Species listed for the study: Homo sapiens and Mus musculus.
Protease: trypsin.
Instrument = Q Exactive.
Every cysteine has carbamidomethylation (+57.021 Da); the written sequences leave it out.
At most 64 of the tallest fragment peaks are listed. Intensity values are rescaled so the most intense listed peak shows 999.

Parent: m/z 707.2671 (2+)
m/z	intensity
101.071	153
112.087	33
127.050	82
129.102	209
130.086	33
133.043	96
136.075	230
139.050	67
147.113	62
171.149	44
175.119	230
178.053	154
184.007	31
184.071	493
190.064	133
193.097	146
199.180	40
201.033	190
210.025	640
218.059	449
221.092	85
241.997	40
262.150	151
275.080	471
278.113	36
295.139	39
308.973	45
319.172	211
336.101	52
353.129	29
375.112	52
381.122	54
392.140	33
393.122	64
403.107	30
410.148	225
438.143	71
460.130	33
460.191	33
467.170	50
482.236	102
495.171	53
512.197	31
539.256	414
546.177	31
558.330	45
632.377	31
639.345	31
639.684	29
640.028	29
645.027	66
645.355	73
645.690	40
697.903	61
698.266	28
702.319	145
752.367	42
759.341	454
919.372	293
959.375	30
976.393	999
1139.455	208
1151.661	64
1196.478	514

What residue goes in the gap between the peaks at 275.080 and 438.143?
Peak-to-peak difference 163.063; matches tyrosine (Y), residue mass 163.063.

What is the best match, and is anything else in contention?
* GCGYGYGCGYGSR (0.99)

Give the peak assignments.
175.119 -> y1 | 262.150 -> y2 | 319.172 -> y3 | 482.236 -> y4 | 539.256 -> y5 | 919.372 -> y8 | 460.191 -> y8++ | 976.393 -> y9 | 1139.455 -> y10 | 1196.478 -> y11 | 218.059 -> b2 | 275.080 -> b3 | 438.143 -> b4 | 959.375 -> y9-NH3 | 190.064 -> a2 | 410.148 -> a4 | 698.266 -> p-H2O++ | 193.097 -> internal GY-CO | 221.092 -> internal GY | 278.113 -> internal GYG | 381.122 -> internal CGY | 112.087 -> imm. R-NH3 | 133.043 -> imm. C(cam) | 136.075 -> imm. Y